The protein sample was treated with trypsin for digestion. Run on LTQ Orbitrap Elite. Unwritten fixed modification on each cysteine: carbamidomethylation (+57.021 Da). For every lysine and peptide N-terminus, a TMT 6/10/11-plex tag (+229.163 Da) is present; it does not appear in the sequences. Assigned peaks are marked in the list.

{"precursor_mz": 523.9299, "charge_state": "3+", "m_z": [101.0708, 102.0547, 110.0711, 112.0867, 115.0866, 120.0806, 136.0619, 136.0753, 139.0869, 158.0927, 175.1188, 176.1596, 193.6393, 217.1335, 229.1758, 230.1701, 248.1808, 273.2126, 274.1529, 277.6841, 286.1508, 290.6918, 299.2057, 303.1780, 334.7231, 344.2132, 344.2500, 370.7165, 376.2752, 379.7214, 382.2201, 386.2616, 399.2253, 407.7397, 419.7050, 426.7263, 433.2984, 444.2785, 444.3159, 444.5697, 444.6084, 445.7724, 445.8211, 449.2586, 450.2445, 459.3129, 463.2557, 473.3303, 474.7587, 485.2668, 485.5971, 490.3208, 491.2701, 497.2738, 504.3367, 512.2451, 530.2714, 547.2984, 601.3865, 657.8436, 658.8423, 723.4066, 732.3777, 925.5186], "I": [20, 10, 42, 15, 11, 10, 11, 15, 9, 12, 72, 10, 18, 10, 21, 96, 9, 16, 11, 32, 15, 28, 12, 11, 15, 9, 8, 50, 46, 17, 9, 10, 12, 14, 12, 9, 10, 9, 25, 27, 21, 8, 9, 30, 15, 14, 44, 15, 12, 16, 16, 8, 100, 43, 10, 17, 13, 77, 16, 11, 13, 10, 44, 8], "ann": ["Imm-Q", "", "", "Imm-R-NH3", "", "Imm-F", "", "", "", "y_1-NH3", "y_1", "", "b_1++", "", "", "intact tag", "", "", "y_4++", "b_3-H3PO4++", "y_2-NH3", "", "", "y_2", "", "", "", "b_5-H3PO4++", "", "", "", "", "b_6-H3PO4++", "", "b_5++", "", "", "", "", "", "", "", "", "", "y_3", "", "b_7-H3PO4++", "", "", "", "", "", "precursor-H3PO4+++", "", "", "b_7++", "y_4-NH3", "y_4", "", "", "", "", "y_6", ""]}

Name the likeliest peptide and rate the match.
RVS[Phospho]ADGQPFQR, 99%

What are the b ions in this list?
b1, b5 and b7.

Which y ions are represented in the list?
y1, y2, y3, y4 and y6.

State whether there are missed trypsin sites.
Number missed: 1, directly after R1.

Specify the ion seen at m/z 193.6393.
Identity of m/z 193.6393: b_1++ - the first residue (R), charge 2+.